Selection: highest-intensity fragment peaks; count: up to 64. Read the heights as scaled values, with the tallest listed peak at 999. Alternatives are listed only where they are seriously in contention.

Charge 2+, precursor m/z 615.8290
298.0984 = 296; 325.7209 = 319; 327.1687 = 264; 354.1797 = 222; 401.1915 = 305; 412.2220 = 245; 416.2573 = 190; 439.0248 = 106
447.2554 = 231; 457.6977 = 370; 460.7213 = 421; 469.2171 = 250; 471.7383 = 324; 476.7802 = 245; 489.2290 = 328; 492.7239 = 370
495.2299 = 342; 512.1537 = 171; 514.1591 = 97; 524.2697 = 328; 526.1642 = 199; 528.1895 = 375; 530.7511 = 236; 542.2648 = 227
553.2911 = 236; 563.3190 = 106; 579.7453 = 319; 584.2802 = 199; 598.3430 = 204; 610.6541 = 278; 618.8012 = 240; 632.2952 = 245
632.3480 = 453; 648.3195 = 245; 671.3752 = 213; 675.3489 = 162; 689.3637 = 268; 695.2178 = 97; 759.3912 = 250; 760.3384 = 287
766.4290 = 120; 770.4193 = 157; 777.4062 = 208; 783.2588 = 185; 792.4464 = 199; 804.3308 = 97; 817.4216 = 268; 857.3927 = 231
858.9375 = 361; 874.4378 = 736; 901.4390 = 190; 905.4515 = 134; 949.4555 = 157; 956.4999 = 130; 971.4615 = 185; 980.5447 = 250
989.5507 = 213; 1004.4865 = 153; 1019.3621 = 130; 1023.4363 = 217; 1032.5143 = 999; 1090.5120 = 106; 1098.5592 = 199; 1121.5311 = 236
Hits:
1. VVASGQGWIGEK (confidence 90%)
Modified residues: none; Calculated monoisotopic mass: 1229.6404 Da; Error: +2.4 ppm; Backbone bonds with an ion: 5 of 11; Taxon: Caulobacter vibrioides; Observed mass: 1229.643 Da; Order taken from the database: A3-S4, W8-K12
Interpreted peaks: y5+ (632.3480); y6+ (689.3637); y7+ (817.4216); y8+ (874.4378); y10+ (1032.5143)

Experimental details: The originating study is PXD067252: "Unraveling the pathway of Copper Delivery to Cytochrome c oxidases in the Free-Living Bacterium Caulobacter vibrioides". Sample from Caulobacter vibrioides NA1000. Conditions of this sample: strain: NA1000; material: whole cells. Peptides were generated by digestion with trypsin. Spectra were acquired on timsTOF Pro.